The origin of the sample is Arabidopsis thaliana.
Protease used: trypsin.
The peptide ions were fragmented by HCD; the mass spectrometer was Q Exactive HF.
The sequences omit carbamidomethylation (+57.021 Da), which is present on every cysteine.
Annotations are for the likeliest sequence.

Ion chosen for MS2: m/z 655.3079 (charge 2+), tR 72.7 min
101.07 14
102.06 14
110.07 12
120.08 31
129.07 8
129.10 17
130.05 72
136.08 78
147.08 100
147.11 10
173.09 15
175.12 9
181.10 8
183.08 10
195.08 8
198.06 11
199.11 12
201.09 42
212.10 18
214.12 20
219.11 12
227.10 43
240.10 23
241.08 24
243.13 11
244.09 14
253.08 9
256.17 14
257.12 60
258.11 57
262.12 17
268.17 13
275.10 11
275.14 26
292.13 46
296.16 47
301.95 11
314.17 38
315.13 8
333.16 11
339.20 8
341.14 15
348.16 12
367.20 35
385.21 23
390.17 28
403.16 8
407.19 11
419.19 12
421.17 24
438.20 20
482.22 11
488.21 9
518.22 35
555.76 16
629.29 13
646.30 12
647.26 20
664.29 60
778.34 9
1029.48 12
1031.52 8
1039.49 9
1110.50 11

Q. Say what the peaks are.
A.
147.08 y1 +Q
275.14 y2 +Q
438.20 y3 +Y
664.29 y5 +PE
778.34 y6 +N
201.09 b2 +EA
314.17 b3 +L
385.21 b4 +A
129.07 y1-H2O
130.05 y1-NH3
257.12 y2-H2O
258.11 y2-NH3
421.17 y3-NH3
647.26 y5-NH3
183.08 b2-H2O
296.16 b3-H2O
367.20 b4-H2O
629.29 b6-NH3
102.06 a1
173.09 a2
646.30 p-H2O^2+
199.11 internal-PE-CO
212.10 internal-NP
219.11 internal-AF
227.10 internal-PE
256.17 internal-ALA
262.12 internal-FN
292.13 internal-YQ
333.16 internal-AFN
341.14 internal-NPE
390.17 internal-PEY
488.21 internal-FNPE
518.22 internal-PEYQ
101.07 Imm-Q
120.08 Imm-F
136.08 Imm-Y

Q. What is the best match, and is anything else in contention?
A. EALAFNPEYQQ
Confidence: 0.99

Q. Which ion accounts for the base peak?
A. mz=147.08; ion=y1; description=the last residue (Q), charge 1+

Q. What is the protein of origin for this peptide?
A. Mitogen-activated protein kinase 6 (MPK6, Q39026), residues 385 to 395.

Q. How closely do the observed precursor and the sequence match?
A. We calculate m/z 655.3066, so the error is +2.0 ppm.